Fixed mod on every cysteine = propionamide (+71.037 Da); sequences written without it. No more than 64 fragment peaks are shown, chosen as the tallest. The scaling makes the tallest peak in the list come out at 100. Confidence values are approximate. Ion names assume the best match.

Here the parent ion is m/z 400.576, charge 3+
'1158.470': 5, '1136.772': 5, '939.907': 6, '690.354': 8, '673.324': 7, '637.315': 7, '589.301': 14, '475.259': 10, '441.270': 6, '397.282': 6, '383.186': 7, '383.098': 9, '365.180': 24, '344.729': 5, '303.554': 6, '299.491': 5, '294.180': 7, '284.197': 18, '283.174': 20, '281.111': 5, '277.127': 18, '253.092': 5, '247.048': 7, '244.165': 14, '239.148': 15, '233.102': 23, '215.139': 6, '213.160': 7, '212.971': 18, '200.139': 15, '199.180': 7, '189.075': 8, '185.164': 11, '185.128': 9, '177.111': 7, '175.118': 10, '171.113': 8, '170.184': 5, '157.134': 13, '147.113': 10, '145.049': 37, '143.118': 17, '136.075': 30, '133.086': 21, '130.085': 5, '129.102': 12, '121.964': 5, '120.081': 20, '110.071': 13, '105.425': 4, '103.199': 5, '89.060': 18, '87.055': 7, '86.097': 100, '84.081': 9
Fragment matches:
| m/z | ion |
|---|---|
| 175.118 | y1 |
| 475.259 | y4 |
| 589.301 | y5 |
| 690.354 | y6 |
| 185.128 | b2 |
| 284.197 | b3 |
| 397.282 | b4 |
| 673.324 | y6-NH3 |
| 157.134 | a2 |
| 86.097 | Imm-L/I |
| 87.055 | Imm-N |
Assignment: LAVLITNSNVR (99%)
Elemental formula: C52H94N16O16
Share of listed intensity explained: 29%
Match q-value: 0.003
From protein: Galactokinase (GALK1, A6H768)
Position in protein: 218-228
Residues whose order the peaks leave open: L1-A2, S8-V10

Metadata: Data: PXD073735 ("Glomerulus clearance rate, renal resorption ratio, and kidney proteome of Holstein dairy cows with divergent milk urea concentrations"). The sample analysed here came from Bos taurus. The sample: strain: German Holstein; material: kidney cortex and medulla; medium: total mixed ration, 15% crude protein. Protease used: trypsin. Mass spectrometer used: Q Exactive HF.